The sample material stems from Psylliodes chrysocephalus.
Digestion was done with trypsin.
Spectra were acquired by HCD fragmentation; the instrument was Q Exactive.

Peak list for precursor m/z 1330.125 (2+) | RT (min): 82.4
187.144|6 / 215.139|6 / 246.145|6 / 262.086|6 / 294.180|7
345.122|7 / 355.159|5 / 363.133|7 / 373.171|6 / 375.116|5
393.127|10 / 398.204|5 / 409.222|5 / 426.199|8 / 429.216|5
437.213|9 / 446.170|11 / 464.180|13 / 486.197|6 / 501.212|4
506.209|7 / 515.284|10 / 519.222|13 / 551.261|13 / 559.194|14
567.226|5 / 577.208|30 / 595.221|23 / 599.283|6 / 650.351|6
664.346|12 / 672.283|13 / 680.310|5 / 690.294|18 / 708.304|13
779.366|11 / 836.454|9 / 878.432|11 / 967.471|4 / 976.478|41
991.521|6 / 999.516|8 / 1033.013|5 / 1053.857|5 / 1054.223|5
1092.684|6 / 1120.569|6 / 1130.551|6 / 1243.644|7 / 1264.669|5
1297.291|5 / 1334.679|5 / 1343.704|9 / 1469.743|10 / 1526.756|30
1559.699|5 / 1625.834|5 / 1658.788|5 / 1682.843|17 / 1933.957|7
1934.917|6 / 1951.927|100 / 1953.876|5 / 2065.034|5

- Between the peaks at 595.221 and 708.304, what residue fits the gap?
  Difference 113.083, in line with leucine or isoleucine (L/I) (residue mass 113.084).

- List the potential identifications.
  TTC[Carbamidomethyl]TMIPGDGVGPELMYSVQEVFK
Reliability: 0.99

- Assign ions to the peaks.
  {"TC[Carbamidomethyl] internal": 262.086, "y2": 294.180, "b3-H2O": 345.122, "b3": 363.133, "C[Carbamidomethyl]TM-H2O internal": 375.116, "C[Carbamidomethyl]TM internal": 393.127, "PGDGV internal": 426.199, "b4-H2O": 446.170, "b4": 464.180, "C[Carbamidomethyl]TMI internal": 506.209, "a5": 567.226, "b5-H2O": 577.208, "b5": 595.221, "y5": 650.351, "a6": 680.310, "b6-H2O": 690.294, "b6": 708.304, "y7": 836.454, "y18-H2O^2+": 967.471, "y18^2+": 976.478, "y8": 999.516, "y19^2+": 1033.013, "y9": 1130.551, "y10": 1243.644, "y12": 1469.743, "y13": 1526.756, "y14": 1625.834, "y15": 1682.843, "y18-H2O": 1933.957, "y18-NH3": 1934.917, "y18": 1951.927, "y19": 2065.034}

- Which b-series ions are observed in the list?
  b3, b4, b5 and b6.